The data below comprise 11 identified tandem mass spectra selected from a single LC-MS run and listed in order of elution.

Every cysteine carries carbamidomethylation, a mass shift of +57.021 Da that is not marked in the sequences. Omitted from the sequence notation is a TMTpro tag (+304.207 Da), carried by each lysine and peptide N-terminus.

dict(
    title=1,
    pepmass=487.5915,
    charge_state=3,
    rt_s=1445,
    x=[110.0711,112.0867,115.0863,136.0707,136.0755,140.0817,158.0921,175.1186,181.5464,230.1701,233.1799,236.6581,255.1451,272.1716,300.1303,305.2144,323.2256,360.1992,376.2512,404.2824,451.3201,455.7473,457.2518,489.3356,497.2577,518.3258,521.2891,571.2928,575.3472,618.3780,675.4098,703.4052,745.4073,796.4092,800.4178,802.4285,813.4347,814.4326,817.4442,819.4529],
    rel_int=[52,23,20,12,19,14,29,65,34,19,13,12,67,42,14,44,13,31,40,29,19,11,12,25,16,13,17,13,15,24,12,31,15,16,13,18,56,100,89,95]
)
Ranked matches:
#1 AIEM[+15.9949]AQHGQR | 99%
Protein's organism: Mus musculus
Observed mass: 1459.753 Da
Assigned peaks: 175.12 y1, 360.20 y3, 497.26 y4, 376.25 b1, 489.34 b2, 618.38 b3, 158.09 y1-NH3, 110.07 immonium H, 112.09 immonium R-NH3, 305.21 intact tag

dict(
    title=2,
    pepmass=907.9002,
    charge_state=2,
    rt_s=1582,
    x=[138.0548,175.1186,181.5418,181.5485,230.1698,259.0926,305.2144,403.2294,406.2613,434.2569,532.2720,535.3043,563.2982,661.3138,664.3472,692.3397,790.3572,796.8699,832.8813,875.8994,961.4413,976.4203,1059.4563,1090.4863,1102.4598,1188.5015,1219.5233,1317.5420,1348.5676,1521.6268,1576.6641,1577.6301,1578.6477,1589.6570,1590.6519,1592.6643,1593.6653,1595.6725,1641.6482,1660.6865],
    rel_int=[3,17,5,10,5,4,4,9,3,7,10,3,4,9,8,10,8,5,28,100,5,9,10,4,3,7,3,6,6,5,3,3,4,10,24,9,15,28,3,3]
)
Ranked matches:
#1 EEEM[+15.9949]GEEEEVER | 99%
Protein's organism: Mus musculus
Observed mass: 1813.786 Da
Assigned peaks: 175.12 y1, 403.23 y3, 532.27 y4, 661.31 y5, 790.36 y6, 976.42 y8, 434.26 b1, 563.30 b2, 692.34 b3, 1059.46 y9-CH4SO, 1188.50 y10-CH4SO, 1317.54 y11-CH4SO, 961.44 b6-CH4SO, 1090.49 b7-CH4SO, 1219.52 b8-CH4SO, 1348.57 b9-CH4SO, 406.26 a1, 535.30 a2, 664.35 a3, 875.90 p-CH4SO 2+, 305.21 intact tag

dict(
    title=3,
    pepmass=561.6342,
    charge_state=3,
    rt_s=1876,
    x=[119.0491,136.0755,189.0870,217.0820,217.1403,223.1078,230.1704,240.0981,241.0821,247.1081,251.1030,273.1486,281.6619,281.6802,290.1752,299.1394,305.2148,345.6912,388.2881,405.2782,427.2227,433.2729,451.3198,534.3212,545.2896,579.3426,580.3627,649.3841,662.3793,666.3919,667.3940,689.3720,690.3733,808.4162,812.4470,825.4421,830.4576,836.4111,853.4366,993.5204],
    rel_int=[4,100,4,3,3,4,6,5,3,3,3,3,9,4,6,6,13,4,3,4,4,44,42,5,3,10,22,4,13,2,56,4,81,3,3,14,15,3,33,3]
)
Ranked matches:
#1 QEQYYSEK | 99%
Observed mass: 1681.881 Da
Assigned peaks: 451.32 y1, 580.36 y2, 667.39 y3, 830.46 y4, 993.52 y5, 433.27 b1, 690.37 b3, 853.44 b4, 281.68 y2-H2O 2+, 649.38 y3-H2O, 812.45 y4-H2O, 545.29 b2-NH3, 836.41 b4-NH3, 405.28 a1, 534.32 a2, 662.38 a3, 825.44 a4, 189.09 internal SE-CO, 217.08 internal SE, 223.11 internal YS-CO, 251.10 internal YS, 136.08 immonium Y, 305.21 intact tag

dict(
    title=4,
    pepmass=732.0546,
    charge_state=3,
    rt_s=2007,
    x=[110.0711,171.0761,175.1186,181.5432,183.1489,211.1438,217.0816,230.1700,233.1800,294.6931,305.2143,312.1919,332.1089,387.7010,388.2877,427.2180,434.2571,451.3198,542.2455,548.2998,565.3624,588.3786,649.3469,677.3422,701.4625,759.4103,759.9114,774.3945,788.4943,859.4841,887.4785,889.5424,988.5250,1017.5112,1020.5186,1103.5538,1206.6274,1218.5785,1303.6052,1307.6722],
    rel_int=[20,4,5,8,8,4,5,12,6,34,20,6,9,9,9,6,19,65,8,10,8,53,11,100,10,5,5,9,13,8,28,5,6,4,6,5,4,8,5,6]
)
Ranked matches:
#1 EGGEPITDDSTSLHK | 99%
Protein's organism: Mus musculus
Observed mass: 2193.142 Da
Assigned peaks: 451.32 y1, 588.38 y2, 294.69 y2 2+, 701.46 y3, 788.49 y4, 889.54 y5, 1206.63 y8, 1307.67 y9, 759.41 y11 2+, 434.26 b1, 548.30 b3, 677.34 b4, 774.39 b5, 887.48 b6, 988.53 b7, 1103.55 b8, 1218.58 b9, 649.35 a4, 859.48 a6, 183.15 internal PI-CO, 211.14 internal PI, 217.08 internal TD, 312.19 internal PIT, 332.11 internal TDD, 427.22 internal PITD, 542.25 internal PITDD, 110.07 immonium H, 305.21 intact tag, 759.91 y11 2+ isotope

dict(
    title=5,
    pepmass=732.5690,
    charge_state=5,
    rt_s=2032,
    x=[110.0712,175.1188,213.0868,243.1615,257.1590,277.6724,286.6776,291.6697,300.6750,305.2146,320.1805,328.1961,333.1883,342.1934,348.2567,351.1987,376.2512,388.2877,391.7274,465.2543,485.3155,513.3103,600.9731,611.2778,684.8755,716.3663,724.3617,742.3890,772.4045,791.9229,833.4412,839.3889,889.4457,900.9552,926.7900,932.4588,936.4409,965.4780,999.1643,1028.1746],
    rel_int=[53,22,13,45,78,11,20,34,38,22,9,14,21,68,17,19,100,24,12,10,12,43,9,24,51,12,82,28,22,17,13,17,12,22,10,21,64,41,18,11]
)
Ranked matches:
#1 AHSTVETERLDQEEM[+15.9949]VDKPDIGSYER | 99%
Protein's organism: Mus musculus
Observed mass: 3657.809 Da
Assigned peaks: 175.12 y1, 611.28 y5, 724.36 y6, 839.39 y7, 936.44 y8, 684.88 y9 2+, 742.39 y10 2+, 791.92 y11 2+, 376.25 b1, 513.31 b2, 257.16 b2 2+, 300.68 b3 2+, 351.20 b4 2+, 465.25 b6 2+, 772.40 b11 2+, 900.96 b13 2+, 600.97 b13 3+, 965.48 b14 2+, 291.67 b3-H2O 2+, 342.19 b4-H2O 2+, 391.73 b5-H2O 2+, 348.26 a1, 485.32 a2, 213.09 internal PD, 110.07 immonium H, 305.21 intact tag

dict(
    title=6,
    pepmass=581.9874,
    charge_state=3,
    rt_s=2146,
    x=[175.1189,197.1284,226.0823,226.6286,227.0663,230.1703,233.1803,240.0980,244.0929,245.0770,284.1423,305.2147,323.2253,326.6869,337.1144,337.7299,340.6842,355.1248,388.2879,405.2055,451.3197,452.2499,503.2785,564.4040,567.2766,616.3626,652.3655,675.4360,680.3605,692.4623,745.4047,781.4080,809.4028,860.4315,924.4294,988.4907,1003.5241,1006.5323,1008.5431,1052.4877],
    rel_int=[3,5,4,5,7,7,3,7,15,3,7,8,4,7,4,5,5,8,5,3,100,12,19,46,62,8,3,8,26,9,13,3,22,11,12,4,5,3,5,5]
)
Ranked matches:
#1 M[+15.9949]DLEDQQIK | 99%
Protein's organism: Mus musculus
Observed mass: 1742.940 Da
Assigned peaks: 451.32 y1, 564.40 y2, 692.46 y3, 452.25 b1, 567.28 b2, 680.36 b3, 809.40 b4, 924.43 b5, 1052.49 b6, 675.44 y3-NH3, 503.28 b2-CH4SO, 616.36 b3-CH4SO, 745.40 b4-CH4SO, 860.43 b5-CH4SO, 988.49 b6-CH4SO, 652.37 a3, 781.41 a4, 227.07 internal ED-H2O, 244.09 internal DQ, 245.08 internal ED, 305.21 intact tag

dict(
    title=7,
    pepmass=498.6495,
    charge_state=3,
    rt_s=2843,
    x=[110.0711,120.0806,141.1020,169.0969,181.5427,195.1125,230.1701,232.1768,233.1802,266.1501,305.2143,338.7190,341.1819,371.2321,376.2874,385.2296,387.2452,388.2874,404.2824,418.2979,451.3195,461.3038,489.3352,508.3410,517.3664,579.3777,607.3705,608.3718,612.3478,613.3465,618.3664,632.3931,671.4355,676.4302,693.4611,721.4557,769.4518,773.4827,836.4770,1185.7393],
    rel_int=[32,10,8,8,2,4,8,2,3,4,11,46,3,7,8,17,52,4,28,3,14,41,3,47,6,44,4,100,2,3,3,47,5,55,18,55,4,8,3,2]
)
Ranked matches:
#1 VGFLPPAGK | 99%
Protein's organism: Mus musculus
Observed mass: 1492.927 Da
Assigned peaks: 451.32 y1, 508.34 y2, 579.38 y3, 676.43 y4, 338.72 y4 2+, 773.48 y5, 387.25 y5 2+, 404.28 b1, 461.30 b2, 608.37 b3, 721.46 b4, 376.29 a1, 693.46 a4, 141.10 internal PA-CO, 169.10 internal PA, 195.11 internal PP, 266.15 internal PPA, 120.08 immonium F, 305.21 intact tag

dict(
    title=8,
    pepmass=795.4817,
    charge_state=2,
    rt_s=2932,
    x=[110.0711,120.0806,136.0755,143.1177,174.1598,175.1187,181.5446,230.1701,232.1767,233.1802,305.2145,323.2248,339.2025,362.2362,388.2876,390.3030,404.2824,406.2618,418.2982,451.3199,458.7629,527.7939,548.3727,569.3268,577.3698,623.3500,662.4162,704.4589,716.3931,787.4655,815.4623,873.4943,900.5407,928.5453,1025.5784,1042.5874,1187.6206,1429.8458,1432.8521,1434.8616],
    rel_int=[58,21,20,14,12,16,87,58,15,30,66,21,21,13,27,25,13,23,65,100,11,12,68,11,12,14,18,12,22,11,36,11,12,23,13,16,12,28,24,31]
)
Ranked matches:
#1 TYFVINPK | 99%
Protein's organism: Mus musculus
Observed mass: 1588.949 Da
Assigned peaks: 451.32 y1, 548.37 y2, 662.42 y3, 406.26 b1, 569.33 b2, 716.39 b3, 815.46 b4, 928.55 b5, 1042.59 b6, 787.47 a4, 120.08 immonium F, 136.08 immonium Y, 305.21 intact tag

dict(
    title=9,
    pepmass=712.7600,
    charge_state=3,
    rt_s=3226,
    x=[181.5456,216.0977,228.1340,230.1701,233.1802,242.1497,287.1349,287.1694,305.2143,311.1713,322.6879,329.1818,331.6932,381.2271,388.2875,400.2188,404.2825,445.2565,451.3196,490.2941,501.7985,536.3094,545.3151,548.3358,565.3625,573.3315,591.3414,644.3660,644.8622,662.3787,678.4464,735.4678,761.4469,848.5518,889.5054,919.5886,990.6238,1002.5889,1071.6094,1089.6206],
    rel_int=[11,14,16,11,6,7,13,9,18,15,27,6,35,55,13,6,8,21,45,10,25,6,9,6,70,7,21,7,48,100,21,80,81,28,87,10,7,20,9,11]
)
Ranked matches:
#1 GQTAVQISQALGLNK | 99%
Protein's organism: Mus musculus
Observed mass: 2135.258 Da
Assigned peaks: 451.32 y1, 565.36 y2, 678.45 y3, 735.47 y4, 848.55 y5, 919.59 y6, 490.29 b2, 591.34 b3, 662.38 b4, 761.45 b5, 889.51 b6, 1002.59 b7, 1089.62 b8, 548.34 y2-NH3, 573.33 b3-H2O, 644.37 b4-H2O, 1071.61 b8-H2O, 216.10 internal SQ, 228.13 internal VQ, 242.15 internal QI, 287.13 internal SQA, 311.17 internal QIS-H2O, 329.18 internal QIS, 400.22 internal QTAV, 305.21 intact tag

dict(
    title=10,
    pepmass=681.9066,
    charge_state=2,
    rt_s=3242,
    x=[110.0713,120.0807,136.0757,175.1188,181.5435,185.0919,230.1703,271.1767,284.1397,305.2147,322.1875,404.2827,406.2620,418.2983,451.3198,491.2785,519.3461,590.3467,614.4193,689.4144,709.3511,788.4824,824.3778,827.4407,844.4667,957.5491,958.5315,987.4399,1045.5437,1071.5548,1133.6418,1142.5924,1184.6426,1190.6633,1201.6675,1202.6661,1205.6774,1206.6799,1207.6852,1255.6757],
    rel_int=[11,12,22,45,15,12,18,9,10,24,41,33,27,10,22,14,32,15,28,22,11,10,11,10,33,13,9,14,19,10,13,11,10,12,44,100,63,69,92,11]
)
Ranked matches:
#1 TLPWSSVLR | 90%
Protein's organism: Mus musculus
Observed mass: 1361.799 Da
Assigned peaks: 175.12 y1, 844.47 y7, 957.55 y8, 406.26 b1, 519.35 b2, 271.18 y2-NH3, 827.44 y7-NH3, 958.53 b6-H2O, 305.21 intact tag

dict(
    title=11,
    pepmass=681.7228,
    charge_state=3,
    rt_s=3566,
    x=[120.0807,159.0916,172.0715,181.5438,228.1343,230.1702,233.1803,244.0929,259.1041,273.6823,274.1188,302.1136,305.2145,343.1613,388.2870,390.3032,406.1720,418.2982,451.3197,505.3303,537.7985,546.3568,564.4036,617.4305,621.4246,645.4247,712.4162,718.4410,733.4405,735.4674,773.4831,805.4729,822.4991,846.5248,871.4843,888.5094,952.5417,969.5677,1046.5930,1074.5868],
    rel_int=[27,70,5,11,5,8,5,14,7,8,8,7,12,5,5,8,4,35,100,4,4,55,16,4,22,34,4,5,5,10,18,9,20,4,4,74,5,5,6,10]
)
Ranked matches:
#1 IQVQDWFSNGIK | 99%
Protein's organism: Mus musculus
Observed mass: 2042.147 Da
Assigned peaks: 451.32 y1, 564.40 y2, 621.42 y3, 735.47 y4, 822.50 y5, 969.57 y6, 418.30 b1, 546.36 b2, 645.42 b3, 773.48 b4, 888.51 b5, 1074.59 b6, 718.44 y4-NH3, 805.47 y5-NH3, 952.54 y6-NH3, 871.48 b5-NH3, 390.30 a1, 617.43 a3, 1046.59 a6, 172.07 internal NG, 228.13 internal QV, 244.09 internal QD, 259.10 internal SNG, 274.12 internal DW-CO, 302.11 internal DW, 343.16 internal VQD, 406.17 internal FSNG, 120.08 immonium F, 159.09 immonium W, 305.21 intact tag

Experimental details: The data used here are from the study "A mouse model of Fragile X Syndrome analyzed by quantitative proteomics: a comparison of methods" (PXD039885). The origin of the sample is Mus musculus. Cryopulverized cerebellum lysed by sonication, DTT/CAA, SP3 cleanup and on-bead Trypsin/LysC digestion; TMTpro labeling and high pH reverse phase fractionation; EASY-nLC 1200, 50 cm EASY-Spray column, Orbitrap Eclipse with MS2, SPS-MS3 or RTS-MS3 acquisition. The peptides come from proteins digested with trypsin. The fragmentation method was HCD, and the measurements were made on Orbitrap Eclipse.